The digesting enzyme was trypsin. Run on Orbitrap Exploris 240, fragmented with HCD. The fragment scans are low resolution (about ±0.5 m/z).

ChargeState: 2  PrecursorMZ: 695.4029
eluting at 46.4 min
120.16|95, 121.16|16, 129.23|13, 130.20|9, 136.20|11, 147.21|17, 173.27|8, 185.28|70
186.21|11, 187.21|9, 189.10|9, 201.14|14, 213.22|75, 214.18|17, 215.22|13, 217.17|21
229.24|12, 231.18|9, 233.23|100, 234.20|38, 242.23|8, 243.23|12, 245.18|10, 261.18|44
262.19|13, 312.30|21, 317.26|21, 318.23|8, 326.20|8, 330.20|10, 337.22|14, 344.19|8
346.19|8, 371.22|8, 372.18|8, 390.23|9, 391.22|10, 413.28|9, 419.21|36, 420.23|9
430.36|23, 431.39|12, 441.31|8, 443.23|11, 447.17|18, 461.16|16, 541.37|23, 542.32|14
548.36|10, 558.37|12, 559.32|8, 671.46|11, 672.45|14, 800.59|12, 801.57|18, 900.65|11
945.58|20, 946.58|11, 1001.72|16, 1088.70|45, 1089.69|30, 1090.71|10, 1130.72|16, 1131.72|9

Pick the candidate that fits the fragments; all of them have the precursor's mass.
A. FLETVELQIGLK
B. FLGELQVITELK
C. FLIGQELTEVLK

Choose A, FLETVELQIGLK. b and y ions matched in the spectrum: 9 for A, 7 for B and 6 for C.

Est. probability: 0.99
Matched peaks: y(1) +K (147.21); y(3) +GL (317.26); y(4) +I (430.36); y(5) +Q (558.37); y(6) +L (671.46); y(7) +E (800.59); b(2) +FL (261.18); b(3) +E (390.23); b(10) (1130.72); y(1)-H2O (129.23); y(2)-H2O (242.23); y(4)-NH3 (413.28); y(5)-NH3 (541.37); a(2) (233.23); b(2)-H2O or y(2)-NH3 (243.23); b(10) iso1 (1131.72)